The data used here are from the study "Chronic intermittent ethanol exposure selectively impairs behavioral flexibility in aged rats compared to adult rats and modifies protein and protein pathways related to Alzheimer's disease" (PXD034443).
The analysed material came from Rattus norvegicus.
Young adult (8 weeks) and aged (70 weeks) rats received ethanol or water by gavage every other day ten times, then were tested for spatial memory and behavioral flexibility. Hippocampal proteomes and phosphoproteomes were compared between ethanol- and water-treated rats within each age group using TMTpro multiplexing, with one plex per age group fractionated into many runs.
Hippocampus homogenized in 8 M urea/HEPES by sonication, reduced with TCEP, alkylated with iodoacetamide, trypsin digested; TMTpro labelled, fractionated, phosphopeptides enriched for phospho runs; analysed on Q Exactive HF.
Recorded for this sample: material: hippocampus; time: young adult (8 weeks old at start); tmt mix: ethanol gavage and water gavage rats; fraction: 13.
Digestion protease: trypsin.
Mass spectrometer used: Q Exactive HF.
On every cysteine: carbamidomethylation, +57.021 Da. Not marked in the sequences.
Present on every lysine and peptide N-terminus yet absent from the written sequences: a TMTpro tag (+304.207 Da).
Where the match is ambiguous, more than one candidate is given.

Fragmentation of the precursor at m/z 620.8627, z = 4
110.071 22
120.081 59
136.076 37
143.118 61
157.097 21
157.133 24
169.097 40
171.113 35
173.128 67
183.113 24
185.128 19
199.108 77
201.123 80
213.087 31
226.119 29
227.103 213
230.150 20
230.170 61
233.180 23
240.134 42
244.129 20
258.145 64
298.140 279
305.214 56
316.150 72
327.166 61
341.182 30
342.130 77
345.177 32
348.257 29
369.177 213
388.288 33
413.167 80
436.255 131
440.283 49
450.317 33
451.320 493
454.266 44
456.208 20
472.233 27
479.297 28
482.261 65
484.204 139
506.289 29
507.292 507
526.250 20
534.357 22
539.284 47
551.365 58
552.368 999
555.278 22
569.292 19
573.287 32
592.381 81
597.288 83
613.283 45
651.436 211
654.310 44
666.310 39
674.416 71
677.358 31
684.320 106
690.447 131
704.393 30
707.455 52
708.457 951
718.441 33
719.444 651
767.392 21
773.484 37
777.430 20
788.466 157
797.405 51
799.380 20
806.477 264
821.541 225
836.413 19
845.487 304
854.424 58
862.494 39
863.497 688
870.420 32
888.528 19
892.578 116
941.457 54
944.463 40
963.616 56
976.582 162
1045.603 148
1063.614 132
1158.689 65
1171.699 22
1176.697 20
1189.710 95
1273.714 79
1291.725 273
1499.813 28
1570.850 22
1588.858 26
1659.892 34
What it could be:
* MALVSGISLDPEAAIGVTK | 99%
PTMs: only the fixed ones
Elemental formula: C98[13C]14H192N22[15N]4O33S
Monoisotopic mass: 2479.4217 Da
Error: +0.0 ppm
Bond coverage: 16 of 18
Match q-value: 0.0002
Source protein: Syntaxin 16 (Stx16, D3Z9R7)
Protein's organism: Rattus norvegicus
Measured neutral mass: 2479.422 Da
Order taken from the database: L3-V4, P11-E12
Annotated peaks: 552.37 y2; 708.46 y4; 863.50 b6; 719.44 b4; 507.29 b2; 451.32 y1; 845.49 b6-H2O; 298.14 int PEA; 1291.73 b10; 806.48 b5; 821.54 y5; 227.10 int PE; 369.18 int PEAA; 651.44 y3; 976.58 b7; 788.47 b5-H2O; 1045.60 b8-H2O; 1063.61 b8; 690.45 y4-H2O; 436.26 b1; 892.58 y6; 1189.71 y9; 592.38 a3; 413.17 int DPEA; 201.12 int IS; 1273.71 b10-H2O; 342.13 int DPE; 199.11 int PE-CO; 316.15 int SLD; 173.13 int IS-CO; 482.26 int PEAAI; 1158.69 b9-H2O; 258.15 int SGI; 143.12 int GI-CO; 963.62 y7; 305.21 intact tag; 539.28 int PEAAIG; 240.13 int SGI-H2O; 171.11 int GI; 1659.89 b14; 345.18 int SGIS; 213.09 int DP; 226.12 int VSG-H2O; 479.30 a2; 1499.81 b12-H2O; 1588.86 b13; 183.11 int IS-H2O; 157.13 int AL-CO; 1171.70 y9-H2O; 1570.85 b13-H2O; 534.36 y2-H2O; 157.10 int GV; 1176.70 b9; 244.13 int VSG; 185.13 int AL